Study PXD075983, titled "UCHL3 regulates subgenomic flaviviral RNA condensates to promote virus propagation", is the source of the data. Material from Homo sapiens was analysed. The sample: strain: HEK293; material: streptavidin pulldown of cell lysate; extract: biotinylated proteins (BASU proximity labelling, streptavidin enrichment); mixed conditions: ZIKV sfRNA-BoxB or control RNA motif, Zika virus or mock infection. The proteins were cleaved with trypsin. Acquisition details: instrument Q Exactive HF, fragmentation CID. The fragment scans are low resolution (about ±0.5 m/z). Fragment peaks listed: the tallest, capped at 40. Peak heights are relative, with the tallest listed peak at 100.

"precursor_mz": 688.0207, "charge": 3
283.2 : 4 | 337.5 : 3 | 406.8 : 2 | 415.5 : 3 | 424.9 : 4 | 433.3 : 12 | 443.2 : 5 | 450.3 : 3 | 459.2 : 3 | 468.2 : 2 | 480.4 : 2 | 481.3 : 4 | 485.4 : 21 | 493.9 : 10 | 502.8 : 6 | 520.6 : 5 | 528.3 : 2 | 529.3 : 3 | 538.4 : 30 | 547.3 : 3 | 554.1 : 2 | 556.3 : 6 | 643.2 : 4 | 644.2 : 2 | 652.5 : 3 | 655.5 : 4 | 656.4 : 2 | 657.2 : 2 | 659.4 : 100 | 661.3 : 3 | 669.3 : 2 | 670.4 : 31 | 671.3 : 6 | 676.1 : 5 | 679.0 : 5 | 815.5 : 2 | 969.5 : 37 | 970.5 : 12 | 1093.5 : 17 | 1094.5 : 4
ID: [+304.2071]-QPGSSSSSAPGQPSTGVAR (prob. 0.90)
Modified residues: a TMTpro tag on the N-terminus | Monoisotopic mass: 2061.0411 Da | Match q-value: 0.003 | From protein: Protein SPT2 homolog (SPTY2D1, Q68D10) | Species: Homo sapiens
Assignments:
815.5	y8+
969.5	y10+
485.4	y10++
433.3	b1+
1093.5	b9+
547.3	b9++
669.3	y7-H2O+
670.4	y7-NH3+
538.4	b9-H2O++
671.3	y7-NH3+ isotope
970.5	y10+ isotope
1094.5	b9+ isotope